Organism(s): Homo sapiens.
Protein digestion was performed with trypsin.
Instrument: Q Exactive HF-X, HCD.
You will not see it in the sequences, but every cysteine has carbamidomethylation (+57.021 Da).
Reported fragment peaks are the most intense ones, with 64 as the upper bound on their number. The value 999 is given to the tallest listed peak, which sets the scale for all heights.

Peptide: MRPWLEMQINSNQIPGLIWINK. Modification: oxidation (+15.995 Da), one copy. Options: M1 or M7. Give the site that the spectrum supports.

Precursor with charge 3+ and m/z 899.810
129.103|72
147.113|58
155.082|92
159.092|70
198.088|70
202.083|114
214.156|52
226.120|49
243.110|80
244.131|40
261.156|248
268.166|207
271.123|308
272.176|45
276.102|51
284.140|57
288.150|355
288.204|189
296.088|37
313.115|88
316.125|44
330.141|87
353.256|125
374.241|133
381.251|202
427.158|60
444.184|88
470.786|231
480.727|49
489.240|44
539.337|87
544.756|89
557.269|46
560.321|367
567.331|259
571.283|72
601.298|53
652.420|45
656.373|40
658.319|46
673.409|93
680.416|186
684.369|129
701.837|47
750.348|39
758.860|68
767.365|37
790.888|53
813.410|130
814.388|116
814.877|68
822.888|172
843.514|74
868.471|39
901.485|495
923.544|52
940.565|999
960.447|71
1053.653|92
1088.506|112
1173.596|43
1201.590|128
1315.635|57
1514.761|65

Site = M7; peptide = MRPWLEM[Oxidation]QINSNQIPGLIWINK. The fragment evidence, b2 at 288.150, b5 at 684.369 and b6 at 813.410, agrees with M7 but not with M1.

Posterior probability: 99%
Identified fragments: y8 940.565; y4 560.321; b2 288.150; b2-NH3 271.123; internal PGLIW 567.331; y2 261.156; y8++ 470.786; internal IPG 268.166; internal IPGL 381.251; internal PGLIWI 680.416; b13++ 822.888; y3 374.241; b6 813.410; b5 684.369; b9 1201.590; internal NS 202.083; b8 1088.506; y5 673.409; y9 1053.653; internal PG 155.082; b8++ 544.756; internal NSNQ 444.184; internal SNQ 330.141; internal NQ 243.110; y7 843.514; y1-H2O 129.103; b4 571.283; b7 960.447; Imm-W 159.092; b12++ 758.860; y1 147.113; internal PW 284.140; b10 1315.635; b9++ 601.298; y8-NH3 923.544; internal M[Oxidation]Q 276.102; b7++ 480.727; b11++ 701.837; b10++ 658.319; internal NSN 316.125; a9 1173.596; y5-NH3 656.373; y2-NH3 244.131; b12-NH3++ 750.348